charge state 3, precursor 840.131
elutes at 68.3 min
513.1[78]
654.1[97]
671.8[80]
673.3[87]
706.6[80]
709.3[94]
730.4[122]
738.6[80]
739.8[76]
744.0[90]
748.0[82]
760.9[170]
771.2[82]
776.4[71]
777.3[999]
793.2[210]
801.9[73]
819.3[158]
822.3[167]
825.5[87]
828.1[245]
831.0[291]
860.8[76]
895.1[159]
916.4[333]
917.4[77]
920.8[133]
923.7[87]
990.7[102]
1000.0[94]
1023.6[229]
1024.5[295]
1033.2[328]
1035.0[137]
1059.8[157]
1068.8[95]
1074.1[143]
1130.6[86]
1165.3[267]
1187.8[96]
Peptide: VVAIAPGAIQTPINASVWGNPDSLK
Confidence: high, 90%
Also possible: none
Modifications: none | Formula: C114H184N30O34 | Matched intensity: 29% | Cleavages seen: 7 of 24 | From protein: Glucose dehydrogenase (BAE27_04920, A0A1E7YW26) | Species: Acidithiobacillus caldus
Interpreted peaks:
- 673.3: y6
- 730.4: y7
- 916.4: y8
- 1033.2: y20++
- 1068.8: y21++
- 709.3: b15++
- 801.9: b17++
- 895.1: b18++
- 923.7: b19++
- 1130.6: b23++
- 793.2: b17-H2O++
- 920.8: y17++ or b10
- 917.4: y8 13C

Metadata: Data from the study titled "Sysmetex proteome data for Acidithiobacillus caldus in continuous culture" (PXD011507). The biological material was derived from Acidithiobacillus caldus. The peptides result from digestion with trypsin. The spectra come from LTQ Orbitrap Elite, and fragmentation was by CID. The fragment scans are low resolution (about ±0.5 m/z).